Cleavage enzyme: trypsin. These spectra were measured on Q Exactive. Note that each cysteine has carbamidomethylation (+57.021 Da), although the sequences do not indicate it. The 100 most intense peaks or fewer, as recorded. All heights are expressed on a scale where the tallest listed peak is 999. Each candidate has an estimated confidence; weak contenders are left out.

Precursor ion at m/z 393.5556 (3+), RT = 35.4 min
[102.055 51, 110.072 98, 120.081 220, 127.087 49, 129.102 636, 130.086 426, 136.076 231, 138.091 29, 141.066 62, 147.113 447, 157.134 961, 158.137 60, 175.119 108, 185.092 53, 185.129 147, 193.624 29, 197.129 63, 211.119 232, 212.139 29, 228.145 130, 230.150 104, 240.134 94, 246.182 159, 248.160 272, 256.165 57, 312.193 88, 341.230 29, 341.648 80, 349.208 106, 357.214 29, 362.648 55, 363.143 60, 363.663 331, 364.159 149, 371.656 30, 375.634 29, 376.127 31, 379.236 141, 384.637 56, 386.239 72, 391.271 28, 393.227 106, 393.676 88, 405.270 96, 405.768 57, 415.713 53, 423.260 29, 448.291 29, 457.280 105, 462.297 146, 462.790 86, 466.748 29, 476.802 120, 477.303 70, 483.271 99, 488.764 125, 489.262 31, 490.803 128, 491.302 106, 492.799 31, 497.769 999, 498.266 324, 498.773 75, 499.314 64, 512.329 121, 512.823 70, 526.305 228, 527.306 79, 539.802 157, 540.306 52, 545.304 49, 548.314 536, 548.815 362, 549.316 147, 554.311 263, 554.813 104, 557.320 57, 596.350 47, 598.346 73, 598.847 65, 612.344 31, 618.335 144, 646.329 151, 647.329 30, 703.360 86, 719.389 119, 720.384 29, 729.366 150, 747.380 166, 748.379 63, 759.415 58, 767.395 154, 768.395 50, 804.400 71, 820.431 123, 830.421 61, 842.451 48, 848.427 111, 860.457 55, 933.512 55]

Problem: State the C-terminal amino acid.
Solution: Lysine (K)

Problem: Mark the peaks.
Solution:
* 147.113 = y1 +K
* 248.160 = y2 +T
* 349.208 = y3 +T
* 767.395 = y7
* 497.769 = y9(2+) +AR
* 554.311 = y10(2+) +L
* 185.129 = b2 +AL
* 256.165 = b3 +A
* 129.102 = y1-H2O
* 130.086 = y1-NH3
* 230.150 = y2-H2O
* 488.764 = y9-H2O(2+)
* 545.304 = y10-H2O(2+)
* 157.134 = a2
* 341.230 = int. LAR
* 136.076 = immonium Y
* 158.137 = a2 13C
* 489.262 = y9-H2O(2+) 13C
* 498.266 = y9(2+) 13C
* 498.773 = y9(2+) 13C2
* 554.813 = y10(2+) 13C
* 768.395 = y7 13C

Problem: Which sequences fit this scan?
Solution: ALARPASYTTK (confidence 99%)

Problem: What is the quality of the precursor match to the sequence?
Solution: theoretical_mz=393.5558; error=-0.5 ppm.